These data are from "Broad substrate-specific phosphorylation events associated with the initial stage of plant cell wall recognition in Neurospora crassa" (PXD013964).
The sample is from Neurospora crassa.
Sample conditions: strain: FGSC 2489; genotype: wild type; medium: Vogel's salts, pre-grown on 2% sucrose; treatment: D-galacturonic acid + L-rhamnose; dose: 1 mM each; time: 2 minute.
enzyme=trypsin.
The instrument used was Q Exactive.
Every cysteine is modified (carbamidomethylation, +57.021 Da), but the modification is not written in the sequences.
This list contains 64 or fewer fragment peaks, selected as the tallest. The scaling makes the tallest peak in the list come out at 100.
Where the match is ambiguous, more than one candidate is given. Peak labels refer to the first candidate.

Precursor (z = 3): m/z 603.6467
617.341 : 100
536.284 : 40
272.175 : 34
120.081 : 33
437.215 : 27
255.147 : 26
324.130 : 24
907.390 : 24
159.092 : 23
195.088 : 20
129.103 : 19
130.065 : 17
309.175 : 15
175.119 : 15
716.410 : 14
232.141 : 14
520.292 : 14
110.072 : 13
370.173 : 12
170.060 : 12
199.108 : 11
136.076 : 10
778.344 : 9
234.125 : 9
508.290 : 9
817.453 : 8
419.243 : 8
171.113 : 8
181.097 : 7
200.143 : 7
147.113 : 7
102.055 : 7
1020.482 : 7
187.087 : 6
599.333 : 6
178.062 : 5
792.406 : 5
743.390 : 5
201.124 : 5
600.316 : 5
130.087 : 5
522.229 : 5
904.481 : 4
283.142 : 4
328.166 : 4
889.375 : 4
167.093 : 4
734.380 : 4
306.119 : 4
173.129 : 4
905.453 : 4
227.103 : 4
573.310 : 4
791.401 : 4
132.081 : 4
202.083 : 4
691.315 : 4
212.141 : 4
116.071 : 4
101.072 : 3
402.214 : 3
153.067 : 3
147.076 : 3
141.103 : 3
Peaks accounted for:
m/z 175.119: y1 +R
m/z 272.175: y2 +P
m/z 419.243: y3 +F
m/z 520.292: y4 +T
m/z 617.341: y5 +P
m/z 309.175: y5(2+)
m/z 716.410: y6 +V
m/z 817.453: y7 +T
m/z 904.481: y8 +S
m/z 195.088: b2 +GH
m/z 324.130: b3 +E
m/z 437.215: b4 +L
m/z 536.284: b5 +V
m/z 734.380: b7 +PT
m/z 791.401: b8 +G
m/z 905.453: b9 +N
m/z 255.147: y2-NH3
m/z 402.214: y3-NH3
m/z 599.333: y5-H2O
m/z 600.316: y5-NH3
m/z 306.119: b3-H2O
m/z 167.093: a2
m/z 508.290: a5
m/z 171.113: internal PT-CO
m/z 173.129: internal TV-CO
m/z 181.097: internal PT-H2O
m/z 199.108: internal PT
m/z 201.124: internal TV
m/z 202.083: internal NS
m/z 370.173: internal PTGN
m/z 102.055: imm E
m/z 110.072: imm H
m/z 120.081: imm F
Candidate peptides:
- GHELVPTGNSTVPTFPR - 99%
Mods: none; Chemical formula: C80H125N23O25; Calculated mass: 1807.9217 Da; Precursor mass error: -1.9 ppm; Bond coverage: 14 of 16; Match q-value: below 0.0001